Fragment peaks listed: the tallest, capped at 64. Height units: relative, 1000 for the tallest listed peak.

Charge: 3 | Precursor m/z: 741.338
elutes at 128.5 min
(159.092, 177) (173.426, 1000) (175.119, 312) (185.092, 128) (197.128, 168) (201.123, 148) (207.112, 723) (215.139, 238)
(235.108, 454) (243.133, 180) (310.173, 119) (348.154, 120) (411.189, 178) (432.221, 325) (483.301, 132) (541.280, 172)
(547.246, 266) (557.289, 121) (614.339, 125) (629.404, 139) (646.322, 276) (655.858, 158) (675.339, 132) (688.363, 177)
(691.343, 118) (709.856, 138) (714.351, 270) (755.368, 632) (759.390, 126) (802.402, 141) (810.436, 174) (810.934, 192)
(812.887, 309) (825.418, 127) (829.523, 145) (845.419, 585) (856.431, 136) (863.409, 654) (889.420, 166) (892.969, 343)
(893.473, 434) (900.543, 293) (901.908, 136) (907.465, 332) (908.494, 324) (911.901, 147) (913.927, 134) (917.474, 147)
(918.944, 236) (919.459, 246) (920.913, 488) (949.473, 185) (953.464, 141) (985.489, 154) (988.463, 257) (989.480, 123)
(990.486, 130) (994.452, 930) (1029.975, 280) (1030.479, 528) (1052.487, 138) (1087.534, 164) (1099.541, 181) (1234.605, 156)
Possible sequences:
1. YAFDTDGRMLYGWVDAGER - 0.99
Mods: none
Molecular formula: C99H140N26O31S
Cleavages seen: 12 of 18
Source protein: Cell wall-binding repeat protein (CLOSTASPAR_06705, C0DBP8)
Protein's organism: [Clostridium] asparagiforme
Order not shown by the fragments: G7-L10, G12-W13, A16-E18
Peak annotations:
994.452,y17++
207.112,a2
863.409,y15++
755.368,y13++
1030.479,y18++ 13C
920.913,y16++
235.108,b2
432.221,y4
175.119,y1
812.887,y14++
1029.975,y18++
646.322,y6
547.246,y5
159.092,W immonium
889.420,y8
911.901,y16-H2O++
1052.487,y9

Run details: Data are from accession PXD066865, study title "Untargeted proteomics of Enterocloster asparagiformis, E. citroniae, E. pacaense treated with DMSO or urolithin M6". Experimental condition: material: cell lysate; treatment: vehicle (DMSO); time: 4 h. The peptides result from digestion with trypsin. Data were collected on Orbitrap Fusion.